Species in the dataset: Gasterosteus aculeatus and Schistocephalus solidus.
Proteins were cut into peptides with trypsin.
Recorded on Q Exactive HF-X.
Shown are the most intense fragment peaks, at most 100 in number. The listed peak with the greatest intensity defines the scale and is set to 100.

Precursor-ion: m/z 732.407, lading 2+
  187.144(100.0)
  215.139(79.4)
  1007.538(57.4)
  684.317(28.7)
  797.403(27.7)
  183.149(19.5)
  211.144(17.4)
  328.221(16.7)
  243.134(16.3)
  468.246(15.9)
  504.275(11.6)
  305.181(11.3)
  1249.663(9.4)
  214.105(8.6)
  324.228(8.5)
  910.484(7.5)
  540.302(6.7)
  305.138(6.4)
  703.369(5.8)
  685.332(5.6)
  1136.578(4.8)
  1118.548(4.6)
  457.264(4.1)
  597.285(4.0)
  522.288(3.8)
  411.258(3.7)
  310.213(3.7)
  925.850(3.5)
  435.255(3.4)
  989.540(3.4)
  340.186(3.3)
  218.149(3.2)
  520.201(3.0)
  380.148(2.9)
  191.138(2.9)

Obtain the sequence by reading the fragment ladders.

Precursor at m/z 732.407 and 2+, hence neutral mass 1462.799 Da.

y series, read from the C-terminus, beginning at water plus a proton (19.018):
y2 218.149: +199.131 = a gap consistent with A + K
y3 305.181: +87.032 = S
y4 468.246: +163.065 = Y
y5 597.285: +129.039 = E
y6 684.317: +87.032 = S
y7 797.403: +113.086 = L/I
y8 910.484: +113.081 = L/I
y9 1007.538: +97.054 = P
y10 1136.578: +129.040 = E
y11 1249.663: +113.085 = L/I
What is left from the last y ion to MH+: 214.14 = a gap consistent with L/I + T

b series, N-terminal end first, starting from the mass of a proton (1.007):
b2 215.139: +214.132 = a gap consistent with L/I + T
b3 328.221: +113.082 = L/I
b4 457.264: +129.043 = E

Combined: [214.132]LEPLLSEYS[199.131]. These steps give only the mass of each gap. I and L are not distinguished.

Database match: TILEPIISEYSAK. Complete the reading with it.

TI accounts for the 214.132 gap (calc. 214.132).
AK accounts for the 199.131 gap (calc. 199.132).
Calculated mass 1462.792 Da; observed 1462.799 Da.

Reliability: 90%
Ion assignments: 187.14 [a2], 215.14 [b2], 1007.54 [y9], 684.32 [y6], 797.40 [y7], 183.15 [internal-PI-CO], 211.14 [internal-PI], 328.22 [b3], 243.13 [internal-LE], 468.25 [y4], 504.28 [y9^2+], 305.18 [y3], 1249.66 [y11], 324.23 [internal-PII], 910.48 [y8], 540.30 [internal-PIISE], 1136.58 [y10], 457.26 [b4], 597.29 [y5], 411.26 [internal-PIIS], 310.21 [b3-H2O], 340.19 [internal-LEP], 218.15 [y2]